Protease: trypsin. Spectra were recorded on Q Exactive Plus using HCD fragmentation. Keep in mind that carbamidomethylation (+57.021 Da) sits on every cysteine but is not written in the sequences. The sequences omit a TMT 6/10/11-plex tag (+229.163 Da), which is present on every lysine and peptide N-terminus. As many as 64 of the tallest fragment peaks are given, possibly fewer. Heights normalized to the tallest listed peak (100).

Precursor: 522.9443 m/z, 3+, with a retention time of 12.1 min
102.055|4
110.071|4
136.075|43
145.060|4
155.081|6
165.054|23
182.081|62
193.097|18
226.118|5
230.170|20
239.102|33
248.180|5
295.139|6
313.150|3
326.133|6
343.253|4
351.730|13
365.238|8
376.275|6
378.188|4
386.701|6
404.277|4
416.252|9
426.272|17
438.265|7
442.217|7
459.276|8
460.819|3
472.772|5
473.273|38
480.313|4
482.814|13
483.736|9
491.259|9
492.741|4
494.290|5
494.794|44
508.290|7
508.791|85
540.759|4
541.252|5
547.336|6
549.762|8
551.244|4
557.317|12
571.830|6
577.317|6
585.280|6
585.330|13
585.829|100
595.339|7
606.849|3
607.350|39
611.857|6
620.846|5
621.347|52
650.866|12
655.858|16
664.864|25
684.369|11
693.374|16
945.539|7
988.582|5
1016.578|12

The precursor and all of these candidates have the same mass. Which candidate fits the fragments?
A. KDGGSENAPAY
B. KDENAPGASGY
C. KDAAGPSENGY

Candidate B. Totals of matched b and y ions: 3 for A, 15 for B and 5 for C.

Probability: 99%
Peak assignments: 585.829: b7²⁺; 508.791: b5²⁺; 182.081: y1; 621.347: b8²⁺; 136.075: Imm-Y; 473.273: b4²⁺; 239.102: y2; 664.864: b9²⁺; 230.170: cleaved tag; 655.858: b9-H2O²⁺; 693.374: b10²⁺; 351.730: b2²⁺; 557.317: b6²⁺; 1016.578: b5; 684.369: b10-H2O²⁺; 416.252: b3²⁺; 945.539: b4; 326.133: y3; 155.081: int PG; 577.317: b7-NH3²⁺; 988.582: a5; 226.118: int APG; 145.060: int SG; 551.244: y6; 102.055: Imm-E; 313.150: int PGAS